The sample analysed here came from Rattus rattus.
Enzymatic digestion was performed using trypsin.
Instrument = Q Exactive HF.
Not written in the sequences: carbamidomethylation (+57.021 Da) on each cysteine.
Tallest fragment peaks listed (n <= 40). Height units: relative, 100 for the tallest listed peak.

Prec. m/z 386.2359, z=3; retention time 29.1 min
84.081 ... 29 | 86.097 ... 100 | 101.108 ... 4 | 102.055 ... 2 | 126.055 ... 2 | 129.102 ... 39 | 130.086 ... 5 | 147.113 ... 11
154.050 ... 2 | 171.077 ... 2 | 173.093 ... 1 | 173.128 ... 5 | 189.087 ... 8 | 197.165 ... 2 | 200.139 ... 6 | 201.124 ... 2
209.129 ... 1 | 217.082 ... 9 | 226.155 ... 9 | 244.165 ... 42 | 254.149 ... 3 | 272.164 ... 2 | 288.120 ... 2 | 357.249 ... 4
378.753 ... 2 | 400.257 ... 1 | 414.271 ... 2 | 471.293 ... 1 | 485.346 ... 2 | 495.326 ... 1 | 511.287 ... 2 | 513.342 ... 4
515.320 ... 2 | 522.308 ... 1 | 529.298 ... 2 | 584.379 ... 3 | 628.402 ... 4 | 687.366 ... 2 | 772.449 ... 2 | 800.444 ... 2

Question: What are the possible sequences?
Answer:
1. ISEAKLTGIPK, confident, 99%

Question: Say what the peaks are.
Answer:
immonium L/I	86.10
y2	244.17
y1-H2O	129.10
immonium K-NH3	84.08
y1	147.11
y2-H2O	226.16
internal-SE	217.08
internal-SE-CO	189.09
internal-AK	200.14
a2	173.13
y1-NH3	130.09
y3	357.25
y6	628.40
immonium K	101.11
y5	515.32
b2	201.12
y4	414.27
b5	529.30
b8	800.44
b5-H2O	511.29
internal-SEA	288.12
y7²⁺	378.75
immonium E	102.06
y10²⁺	522.31
internal-KLTG	400.26